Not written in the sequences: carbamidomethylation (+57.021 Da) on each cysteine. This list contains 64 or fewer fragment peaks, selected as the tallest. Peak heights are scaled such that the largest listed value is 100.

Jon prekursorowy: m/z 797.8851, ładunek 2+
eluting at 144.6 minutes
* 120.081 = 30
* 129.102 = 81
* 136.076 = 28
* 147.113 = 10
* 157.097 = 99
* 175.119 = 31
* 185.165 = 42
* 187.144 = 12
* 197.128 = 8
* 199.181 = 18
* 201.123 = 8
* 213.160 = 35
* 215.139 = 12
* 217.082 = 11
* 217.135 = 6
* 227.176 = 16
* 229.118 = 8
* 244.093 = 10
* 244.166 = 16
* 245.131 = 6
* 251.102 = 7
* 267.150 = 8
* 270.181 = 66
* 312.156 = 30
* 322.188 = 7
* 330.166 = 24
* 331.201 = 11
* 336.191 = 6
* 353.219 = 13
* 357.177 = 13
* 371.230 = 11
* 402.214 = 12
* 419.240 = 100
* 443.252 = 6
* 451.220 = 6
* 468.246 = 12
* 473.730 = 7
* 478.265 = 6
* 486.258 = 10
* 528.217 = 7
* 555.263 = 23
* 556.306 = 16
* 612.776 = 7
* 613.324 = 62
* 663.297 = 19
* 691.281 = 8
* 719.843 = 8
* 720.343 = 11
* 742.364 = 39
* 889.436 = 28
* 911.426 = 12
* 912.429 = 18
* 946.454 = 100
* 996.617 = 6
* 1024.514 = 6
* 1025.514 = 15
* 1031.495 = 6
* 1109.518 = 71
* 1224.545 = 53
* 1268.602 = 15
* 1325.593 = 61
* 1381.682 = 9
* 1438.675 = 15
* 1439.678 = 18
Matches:
1. (carb)-ILTDYGFEGHPFR: secure, 99%
Chemical formula: C74H103N19O21 | Calculated mass: 1593.7576 Da | Bond coverage: 11 of 12 | Source protein: NADH dehydrogenase [ubiquinone] iron-sulfur protein 3, mitochondrial (NDUFS3, O75489) | Location: 187-199 | Species: Homo sapiens | Residues the ladder does not order: G9-H10
Interpreted peaks: 120.081 (imm(F)) | 129.102 (a1) | 136.076 (imm(Y)) | 157.097 (b1) | 175.119 (y1) | 187.144 (internal LT-CO) | 197.128 (internal LT-H2O) | 215.139 (internal LT) | 217.082 (internal TD) | 217.135 (internal PF-CO) | 245.131 (internal PF) | 270.181 (b2) | 312.156 (internal LTD-H2O) | 322.188 (y2) | 330.166 (internal LTD) | 353.219 (b3-H2O) | 371.230 (b3) | 402.214 (y3-NH3) | 419.240 (y3) | 468.246 (b4-H2O) | 473.730 (y8++) | 486.258 (b4) | 555.263 (y9++) | 612.776 (y10++) | 613.324 (y5) | 663.297 (y11++) | 719.843 (y12++) | 720.343 (y12++ 13C) | 742.364 (y6) | 889.436 (y7) | 946.454 (y8) | 1109.518 (y9) | 1224.545 (y10) | 1325.593 (y11) | 1438.675 (y12) | 1439.678 (y12 13C)

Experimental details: The sample is from Homo sapiens. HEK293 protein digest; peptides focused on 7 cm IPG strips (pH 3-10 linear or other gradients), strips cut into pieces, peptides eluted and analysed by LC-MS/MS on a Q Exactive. Recorded for this sample: run type: fraction series; strain: HEK293; material: cells; dose: 250 µg peptide; fraction: 02. Proteins were subjected to digestion with trypsin. Precursors were fragmented using HCD.